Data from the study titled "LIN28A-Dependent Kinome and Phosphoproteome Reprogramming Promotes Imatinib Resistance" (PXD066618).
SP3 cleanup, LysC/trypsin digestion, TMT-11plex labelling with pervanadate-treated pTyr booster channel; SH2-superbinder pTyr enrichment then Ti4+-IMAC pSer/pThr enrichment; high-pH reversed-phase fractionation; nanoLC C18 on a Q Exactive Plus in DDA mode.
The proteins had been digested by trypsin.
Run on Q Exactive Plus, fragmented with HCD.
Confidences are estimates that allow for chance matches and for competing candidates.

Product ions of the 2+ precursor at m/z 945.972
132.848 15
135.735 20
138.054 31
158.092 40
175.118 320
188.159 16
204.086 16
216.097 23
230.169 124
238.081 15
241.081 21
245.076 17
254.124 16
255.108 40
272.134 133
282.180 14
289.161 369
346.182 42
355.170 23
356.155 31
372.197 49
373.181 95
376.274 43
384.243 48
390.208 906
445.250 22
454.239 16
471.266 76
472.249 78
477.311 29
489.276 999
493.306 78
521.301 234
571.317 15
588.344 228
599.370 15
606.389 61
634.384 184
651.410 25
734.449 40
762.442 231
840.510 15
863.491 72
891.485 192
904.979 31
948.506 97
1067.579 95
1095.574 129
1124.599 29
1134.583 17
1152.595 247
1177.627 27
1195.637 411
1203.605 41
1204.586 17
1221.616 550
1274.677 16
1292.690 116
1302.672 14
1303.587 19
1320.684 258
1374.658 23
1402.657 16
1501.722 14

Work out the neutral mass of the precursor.
1889.929 Da, i.e. (m/z − 1.00728) × 2.

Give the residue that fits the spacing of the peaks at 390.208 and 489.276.
With a residue mass of 99.068, valine (V) matches the gap of 99.068.

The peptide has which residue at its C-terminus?
R = arginine.

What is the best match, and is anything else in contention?
#1 [TMT6plex]-PGHLQEGFGC[Trioxidation]VVTNR (confidence 0.90)

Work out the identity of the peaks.
* 158.092 = y1-NH3
* 175.118 = y1
* 216.097 = internal-TN
* 230.169 = whole tag
* 272.134 = y2-NH3
* 289.161 = y2
* 372.197 = y3-H2O
* 373.181 = y3-NH3
* 384.243 = b2
* 390.208 = y3
* 471.266 = y4-H2O
* 472.249 = y4-NH3
* 489.276 = y4
* 493.306 = a3
* 521.301 = b3
* 571.317 = y5-NH3
* 588.344 = y5
* 606.389 = a4
* 634.384 = b4
* 734.449 = a5
* 762.442 = b5
* 863.491 = a6
* 891.485 = b6
* 948.506 = b7
* 1067.579 = a8
* 1095.574 = b8
* 1124.599 = a9
* 1134.583 = b9-H2O
* 1152.595 = b9
* 1303.587 = b10
* 1374.658 = a11
* 1402.657 = b11
* 1501.722 = b12

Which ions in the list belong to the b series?
b2, b3, b4, b5, b6, b7, b8, b9, b10, b11 and b12.

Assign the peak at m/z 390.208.
Assignment for m/z 390.208: y3, i.e. the last 3 residues (TNR), charge 1+.